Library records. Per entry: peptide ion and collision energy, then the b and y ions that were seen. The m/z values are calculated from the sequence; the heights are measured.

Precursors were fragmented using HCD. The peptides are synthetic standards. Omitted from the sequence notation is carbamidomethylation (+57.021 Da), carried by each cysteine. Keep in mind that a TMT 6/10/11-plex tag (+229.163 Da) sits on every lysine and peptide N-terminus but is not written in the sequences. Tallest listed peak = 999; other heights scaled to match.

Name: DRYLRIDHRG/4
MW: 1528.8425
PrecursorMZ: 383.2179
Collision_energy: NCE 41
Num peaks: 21
185.103 50 y3++
232.140 120 y2
242.617 20 y4++
251.153 240 b2++
311.854 110 b5+++
332.684 100 b3++
345.197 260 b1
349.548 30 b6+++
369.199 999 y3
377.209 30 y6++
387.891 260 b7+++
389.226 70 b4++
395.892 30 y9+++
433.577 50 b8+++
433.751 80 y7++
467.277 50 b5++
484.226 50 y4
515.283 30 y8++
581.333 20 b7++
597.310 50 y5
777.446 20 b4

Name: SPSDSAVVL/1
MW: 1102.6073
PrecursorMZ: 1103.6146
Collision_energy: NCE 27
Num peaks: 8
317.202 260 b1
501.287 50 b3
616.314 779 b4
703.346 140 b5
774.383 450 b6
787.420 190 y8
873.452 999 b7
972.520 939 b8

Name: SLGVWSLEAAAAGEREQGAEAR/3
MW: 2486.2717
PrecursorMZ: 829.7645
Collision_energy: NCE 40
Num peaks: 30
175.119 679 y1
246.156 999 y2
317.202 509 b1
375.199 57 y3
430.286 207 b2
458.733 113 y8++
487.308 659 b3
503.257 113 y5
586.376 829 b4
587.284 57 y11++
631.316 226 y6
693.840 245 y14++
760.358 189 y7
772.456 377 b5
814.903 38 y16++
858.419 113 y17++
859.488 471 b6
916.460 38 y8
951.459 207 y18++
972.572 113 b7
1000.993 57 y19++
1029.504 189 y20++
1086.046 132 y21++
1101.614 170 b8
1121.569 132 b20++
1157.087 94 b21++
1172.651 75 b9
1243.688 57 b10
1314.725 57 b11
1386.672 38 y14

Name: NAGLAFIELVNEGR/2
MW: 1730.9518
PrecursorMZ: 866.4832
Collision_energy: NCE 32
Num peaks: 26
175.119 324 y1
232.140 921 y2
344.213 999 b1
361.183 117 y3
415.250 791 b2
472.272 571 b3
475.226 272 y4
574.294 195 y5
585.356 934 b4
656.393 986 b5
687.378 818 y6
803.461 895 b6
816.421 428 y7
916.545 545 b7
929.505 441 y8
1045.588 947 b8
1076.573 649 y9
1147.611 895 y10
1158.672 519 b9
1257.740 376 b10
1260.695 246 y11
1317.716 908 y12
1371.783 143 b11
1388.753 830 y13
1500.826 246 b12
1557.847 143 b13

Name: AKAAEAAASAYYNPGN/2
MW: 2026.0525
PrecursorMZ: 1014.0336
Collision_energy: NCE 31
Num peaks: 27
133.061 30 y1
190.082 60 y2
287.135 999 y3
301.207 10 b1
401.178 190 y4
564.241 10 y5
571.850 200 b8++
615.366 310 b9++
650.885 619 b10++
658.465 40 b2
727.305 10 y6
729.502 30 b3
732.417 739 b11++
800.539 20 b4
813.948 300 b12++
870.970 599 b13++
919.496 10 b14++
929.582 70 b5
948.007 30 b15++
1000.619 60 b6
1071.656 90 b7
1142.693 90 b8
1229.725 60 b9
1300.763 90 b10
1463.826 70 b11
1626.889 30 b12
1740.932 30 b13

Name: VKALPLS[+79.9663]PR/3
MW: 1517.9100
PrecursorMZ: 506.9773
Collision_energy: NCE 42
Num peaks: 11
175.119 330 y1
272.172 729 y2
329.239 80 b1
343.752 170 b2++
379.270 649 b3++
435.812 999 b4++
484.339 60 b5++
540.881 70 b6++
686.497 50 b2
757.534 60 b3
870.618 50 b4

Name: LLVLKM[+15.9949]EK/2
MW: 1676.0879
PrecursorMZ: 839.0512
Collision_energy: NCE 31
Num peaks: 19
343.254 909 b1
376.276 999 y1
456.338 919 b2
505.318 330 y2
513.378 120 b5++
555.407 889 b3
561.852 180 y5++
611.386 180 y6++
651.417 190 b7++
652.354 280 y3
667.928 330 y7++
668.491 460 b4
1009.612 420 y4
1025.749 529 b5
1122.696 649 y5
1172.784 110 b6
1221.764 549 y6
1301.827 340 b7
1334.848 509 y7

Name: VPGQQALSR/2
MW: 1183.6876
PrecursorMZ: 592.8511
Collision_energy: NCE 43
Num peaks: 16
175.119 300 y1
262.151 70 y2
329.239 689 b1
375.235 40 y3
426.291 10 b2
428.735 30 y8++
446.272 80 y4
483.313 100 b3
574.331 50 y5
611.371 150 b4
702.389 20 y6
739.430 90 b5
759.411 110 y7
810.467 90 b6
856.464 999 y8
923.551 20 b7

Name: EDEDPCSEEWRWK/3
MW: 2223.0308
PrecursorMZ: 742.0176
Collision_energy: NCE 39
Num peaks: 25
359.213 90 b1
359.732 10 y3++
376.276 220 y1
452.771 270 y4++
474.240 270 b2
517.293 70 y5++
562.355 260 y2
581.814 10 y6++
603.282 130 b3
625.330 20 y7++
705.345 30 y8++
718.309 999 b4
753.872 789 y9++
815.362 30 b5
831.849 20 b11++
875.906 30 y11++
904.535 40 y4
933.420 20 y12++
975.393 30 b6
1062.425 30 b7
1162.621 10 y6
1191.467 20 b8
1249.653 20 y7
1320.510 20 b9
1506.736 20 y9

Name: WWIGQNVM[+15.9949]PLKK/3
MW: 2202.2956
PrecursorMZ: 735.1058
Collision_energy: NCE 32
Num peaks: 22
367.270 110 y2++
376.276 320 y1
416.250 629 b1
472.339 869 y4++
545.857 230 y5++
595.391 100 y6++
602.329 500 b2
652.412 80 y7++
715.413 659 b3
733.534 220 y2
744.952 300 y9++
772.434 220 b4
801.494 200 y10++
846.618 70 y3
894.534 340 y11++
900.493 310 b5
914.521 130 b11++
943.670 999 y4
1014.536 559 b6
1090.706 120 y5
1113.604 260 b7
1260.640 120 b8